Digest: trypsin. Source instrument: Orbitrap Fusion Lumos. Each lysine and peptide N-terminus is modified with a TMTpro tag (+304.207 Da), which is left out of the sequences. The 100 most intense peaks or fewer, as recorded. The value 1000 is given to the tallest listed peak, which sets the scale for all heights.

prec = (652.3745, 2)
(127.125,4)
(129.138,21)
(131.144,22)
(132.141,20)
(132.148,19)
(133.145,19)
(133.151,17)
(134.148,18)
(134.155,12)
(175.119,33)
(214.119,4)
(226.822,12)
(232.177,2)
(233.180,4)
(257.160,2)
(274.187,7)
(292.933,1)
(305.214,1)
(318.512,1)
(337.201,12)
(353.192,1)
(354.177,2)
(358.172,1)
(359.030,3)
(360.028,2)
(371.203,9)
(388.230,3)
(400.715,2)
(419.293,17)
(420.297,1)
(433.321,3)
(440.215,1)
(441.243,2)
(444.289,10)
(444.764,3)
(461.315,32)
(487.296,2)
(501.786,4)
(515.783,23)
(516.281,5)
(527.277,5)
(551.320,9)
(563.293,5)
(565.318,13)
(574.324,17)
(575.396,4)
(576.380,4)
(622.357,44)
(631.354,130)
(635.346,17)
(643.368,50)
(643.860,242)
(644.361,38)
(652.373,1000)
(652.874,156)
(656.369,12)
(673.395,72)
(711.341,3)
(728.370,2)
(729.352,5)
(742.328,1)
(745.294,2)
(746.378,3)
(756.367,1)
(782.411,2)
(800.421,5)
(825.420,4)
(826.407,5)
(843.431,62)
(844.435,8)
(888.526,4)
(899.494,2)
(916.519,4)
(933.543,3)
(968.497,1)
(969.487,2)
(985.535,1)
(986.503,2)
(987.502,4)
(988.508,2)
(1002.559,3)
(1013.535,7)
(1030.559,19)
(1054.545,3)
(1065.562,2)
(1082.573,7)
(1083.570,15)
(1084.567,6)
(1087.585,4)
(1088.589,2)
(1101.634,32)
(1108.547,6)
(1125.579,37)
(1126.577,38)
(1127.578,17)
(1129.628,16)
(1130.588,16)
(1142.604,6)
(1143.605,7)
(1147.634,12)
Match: RPDGSVNVR, probability 99%
Monoisotopic mass: 1302.7329 Da
Error: +1.2 ppm
Matched intensity: 85%
Stretches of unproven order: G4-S5
Annotation:
127.13	reporter ion
129.14	reporter ion
131.14	reporter ion
132.14	reporter ion
132.15	reporter ion
133.15	reporter ion
133.15	reporter ion
134.15	reporter ion
134.16	reporter ion
175.12	y1
214.12	internal-VN
257.16	y2-NH3
274.19	y2
305.21	tag ion
358.17	internal-GSVN
371.20	y3-NH3
388.23	y3
400.72	b5-NH3^2
433.32	a1
461.32	b1
487.30	y4
515.78	b7^2
516.28	b7^2 iso1
565.32	b8^2
631.35	y6
643.37	p-H2O^2
643.86	p-NH3^2
644.36	p-NH3^2 iso1
652.37	p^2
652.87	p^2 iso1
656.37	b3-NH3
673.40	b3
728.37	y7-H2O
729.35	y7-NH3
746.38	y7
800.42	b5-NH3
825.42	y8-H2O
826.41	y8-NH3
843.43	y8
844.44	y8 iso1
888.53	a6
899.49	b6-NH3
916.52	b6
1002.56	a7
1013.54	b7-NH3
1030.56	b7
1101.63	a8
1129.63	b8